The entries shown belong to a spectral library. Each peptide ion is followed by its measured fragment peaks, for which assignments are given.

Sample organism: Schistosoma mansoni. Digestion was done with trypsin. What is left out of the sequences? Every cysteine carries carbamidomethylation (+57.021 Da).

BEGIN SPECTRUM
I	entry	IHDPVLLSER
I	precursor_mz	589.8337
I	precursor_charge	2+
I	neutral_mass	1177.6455
84.0451(5.6) immonium E-H2O
84.0816(10.9)
86.0970(28.2) immonium L/I
101.0715(3.7)
102.0553(4.2) immonium E
104.1076(6.9)
110.0717(14.1) immonium H
115.0870(4.6)
120.0809(6.3)
129.0661(3.5)
129.1028(15.0)
130.0867(3.4)
136.0760(15.6)
145.0974(4.1)
147.1128(6.3)
166.0612(11.2)
173.0924(4.6)
175.1193(14.2) y1
184.0737(6.8)
187.1445(4.8)
197.1286(8.8)
207.1132(3.2)
215.1394(21.8)
216.0982(5.3)
223.1560(4.7) a2
225.1238(2.2)
234.1245(6.7)
235.1446(3.2)
237.1235(10.6)
243.1341(2.9)
251.1506(20.1) b2
253.0934(14.3)
285.2280(4.0)
286.1766(3.0)
299.1378(4.8)
308.1611(5.6)
320.0663(6.4)
326.1723(5.7)
348.1673(2.1) b3-H2O
366.1777(14.8) b3
371.1712(2.3)
379.1988(5.2)
397.0519(3.6)
397.2092(4.8)
444.0596(17.1)
503.1332(5.7)
515.2845(14.6)
546.2449(4.5)
579.2821(21.4)
586.3180(10.9)
617.3636(2.5) y5
648.3947(2.6)
650.3190(10.3)
699.4031(5.0) y6-NH3
749.4404(10.1)
761.4166(7.8)
763.4034(7.7)
813.4833(100.0) y7
862.5236(2.8)
871.4863(7.2)
874.4924(5.1)
928.5113(35.2) y8
979.5510(2.8)
1065.5692(3.3) y9
END SPECTRUM
Confidence: 0.90